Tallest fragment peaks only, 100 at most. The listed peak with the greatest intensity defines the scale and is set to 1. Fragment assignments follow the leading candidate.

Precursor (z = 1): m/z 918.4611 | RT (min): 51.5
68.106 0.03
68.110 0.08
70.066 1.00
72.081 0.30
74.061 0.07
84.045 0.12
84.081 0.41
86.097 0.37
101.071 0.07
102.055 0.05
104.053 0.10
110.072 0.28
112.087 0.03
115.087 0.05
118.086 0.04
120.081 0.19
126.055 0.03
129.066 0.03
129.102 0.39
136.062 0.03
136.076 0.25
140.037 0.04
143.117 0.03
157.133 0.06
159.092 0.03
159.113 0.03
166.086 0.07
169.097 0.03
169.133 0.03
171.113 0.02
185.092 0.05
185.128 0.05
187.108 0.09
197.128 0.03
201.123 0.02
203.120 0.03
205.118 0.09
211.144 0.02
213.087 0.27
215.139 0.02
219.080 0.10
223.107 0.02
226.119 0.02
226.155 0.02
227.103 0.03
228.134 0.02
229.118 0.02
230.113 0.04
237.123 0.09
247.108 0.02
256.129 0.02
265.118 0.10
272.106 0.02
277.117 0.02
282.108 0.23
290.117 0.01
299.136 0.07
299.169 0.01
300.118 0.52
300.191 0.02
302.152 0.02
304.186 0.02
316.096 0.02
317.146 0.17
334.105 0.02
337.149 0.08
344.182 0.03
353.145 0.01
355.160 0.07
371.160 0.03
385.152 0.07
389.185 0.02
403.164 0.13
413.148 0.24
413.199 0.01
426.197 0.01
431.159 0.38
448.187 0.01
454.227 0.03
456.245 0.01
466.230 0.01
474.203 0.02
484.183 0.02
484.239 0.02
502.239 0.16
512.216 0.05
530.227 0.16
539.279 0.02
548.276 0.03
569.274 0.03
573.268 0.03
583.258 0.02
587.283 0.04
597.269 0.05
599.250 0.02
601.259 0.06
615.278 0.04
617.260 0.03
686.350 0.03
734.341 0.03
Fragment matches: y1 +V at 118.086, y2 +S at 205.118, y3 +V at 304.186, y7 at 734.341, b2 +AL at 185.128, b5 +PDS at 484.239, b6 +M at 615.278, y2-H2O at 187.108, b5-H2O at 466.230, b6-H2O at 597.269, a2 at 157.133, a5 at 456.245, a6 at 587.283, internal PDS-H2O at 282.108, internal PDS at 300.118, internal DSM-H2O at 316.096, internal DSM at 334.105, internal LPDS at 413.199, internal PDSM at 431.159, internal PDSMV at 530.227, internal PDSMVS at 617.260, immonium P at 70.066, immonium V at 72.081, immonium L/I at 86.097, immonium M at 104.053
What it could be:
  ALPDSMVSV, 0.85
  PADM(+15.99)VSVLA, 0.10
More than one sequence is compatible with the scan.
Modified residues: none
Chemical formula: C39H67N9O14S
Share of listed intensity explained: 43%
Bond coverage: 5 of 8
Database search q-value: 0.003
Taxon: Homo sapiens
Neutral mass: 917.454 Da

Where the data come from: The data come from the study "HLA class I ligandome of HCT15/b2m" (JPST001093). The sample was prepared from Homo sapiens. Immunopeptidomics study profiling the HLA class I ligandome (peptides presented by HLA class I) of the colorectal cancer cell line HCT15 carrying beta-2-microglobulin (HCT15/b2m). HLA class I complexes were immunoprecipitated with the W6/32 antibody and the eluted peptides analysed by LC-MS/MS; a single run is deposited. No protease was used to prepare these peptides. Mass spectrometer used: Q Exactive.